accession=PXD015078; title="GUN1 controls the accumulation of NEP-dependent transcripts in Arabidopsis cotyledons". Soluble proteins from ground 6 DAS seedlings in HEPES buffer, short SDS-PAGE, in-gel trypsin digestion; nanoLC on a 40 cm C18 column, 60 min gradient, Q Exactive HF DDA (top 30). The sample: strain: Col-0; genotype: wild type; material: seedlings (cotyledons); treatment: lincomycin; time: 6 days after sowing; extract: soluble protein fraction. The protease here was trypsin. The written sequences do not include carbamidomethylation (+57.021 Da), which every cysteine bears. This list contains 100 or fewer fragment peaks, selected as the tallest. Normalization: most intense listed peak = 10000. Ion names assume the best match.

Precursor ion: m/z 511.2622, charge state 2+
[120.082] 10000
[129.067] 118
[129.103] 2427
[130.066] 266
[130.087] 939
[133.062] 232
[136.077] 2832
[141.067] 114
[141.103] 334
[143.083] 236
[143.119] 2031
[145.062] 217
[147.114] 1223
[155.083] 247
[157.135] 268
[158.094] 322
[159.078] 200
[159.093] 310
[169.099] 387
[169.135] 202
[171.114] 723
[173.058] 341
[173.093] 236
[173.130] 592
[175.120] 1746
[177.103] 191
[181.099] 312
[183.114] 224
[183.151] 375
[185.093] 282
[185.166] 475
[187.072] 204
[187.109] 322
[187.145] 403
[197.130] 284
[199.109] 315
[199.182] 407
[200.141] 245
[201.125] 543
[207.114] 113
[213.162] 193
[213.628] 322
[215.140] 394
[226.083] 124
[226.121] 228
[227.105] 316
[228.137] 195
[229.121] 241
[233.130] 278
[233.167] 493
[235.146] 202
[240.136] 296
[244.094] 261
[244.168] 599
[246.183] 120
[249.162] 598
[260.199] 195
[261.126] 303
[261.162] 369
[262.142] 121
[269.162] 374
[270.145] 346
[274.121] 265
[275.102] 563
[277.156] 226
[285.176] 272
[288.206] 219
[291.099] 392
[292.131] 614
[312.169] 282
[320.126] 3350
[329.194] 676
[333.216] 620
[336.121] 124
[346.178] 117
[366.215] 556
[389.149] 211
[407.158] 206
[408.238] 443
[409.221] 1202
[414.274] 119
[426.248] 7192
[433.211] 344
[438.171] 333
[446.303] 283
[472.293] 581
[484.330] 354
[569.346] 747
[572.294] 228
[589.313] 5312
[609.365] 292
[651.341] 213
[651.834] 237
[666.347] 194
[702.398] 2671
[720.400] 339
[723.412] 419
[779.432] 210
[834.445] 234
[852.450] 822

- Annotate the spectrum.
  m/z 120.082: F immonium
m/z 136.077: Y immonium
m/z 145.062: a2
m/z 155.083: int PG
m/z 158.094: y1-NH3
m/z 173.058: b2
m/z 175.120: y1
m/z 213.628: y4(2+)
m/z 233.130: int YP-CO
m/z 233.167: int FL-CO
m/z 249.162: int LY-CO
m/z 261.126: int YP
m/z 261.162: int FL
m/z 277.156: int LY
m/z 292.131: a3
m/z 312.169: y3-NH3
m/z 320.126: b3
m/z 329.194: y3
m/z 408.238: y4-H2O
m/z 409.221: y4-NH3
m/z 426.248: y4
m/z 433.211: b4
m/z 589.313: y5
m/z 702.398: y6

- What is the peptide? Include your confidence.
  DGFLYPPGR (confidence 99%)

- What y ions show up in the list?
  y1, y3, y4, y5 and y6.

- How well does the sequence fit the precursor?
  The calculated m/z comes out at 511.2587, for an error of +6.8 ppm.